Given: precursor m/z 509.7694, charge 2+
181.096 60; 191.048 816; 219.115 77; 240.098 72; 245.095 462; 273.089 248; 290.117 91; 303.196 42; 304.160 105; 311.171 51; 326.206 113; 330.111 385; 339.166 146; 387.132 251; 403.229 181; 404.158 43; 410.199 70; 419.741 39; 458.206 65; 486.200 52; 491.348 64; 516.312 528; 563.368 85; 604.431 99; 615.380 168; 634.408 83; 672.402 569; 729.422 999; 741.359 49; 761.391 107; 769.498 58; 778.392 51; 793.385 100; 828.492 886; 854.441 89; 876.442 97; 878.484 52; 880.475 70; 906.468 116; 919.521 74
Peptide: (+43.01)-M(+15.99)VGGVLVER (very strong)
Protein: Prefoldin subunit 2 (PFDN2, Q9UHV9) | Protein positions: 73-81 | Precursor neutral mass: 1017.524 Da | Order not fixed by the main ion series: E8-R9
Assignments:
729.422  y7
828.492  y8
191.048  b1
672.402  y6
516.312  y4
403.229  y3
615.380  y5
304.160  y2
290.117  b2
404.158  b4

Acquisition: The sample derives from Homo sapiens. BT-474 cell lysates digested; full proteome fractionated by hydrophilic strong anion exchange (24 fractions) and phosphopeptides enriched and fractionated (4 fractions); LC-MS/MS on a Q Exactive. Recorded for this sample: strain: BT-474; material: cultured breast cancer cells; extract: full proteome, hydrophilic strong anion exchange fractionation; fraction: 5. Digestion of the proteins employed trypsin. Fragmentation method: HCD.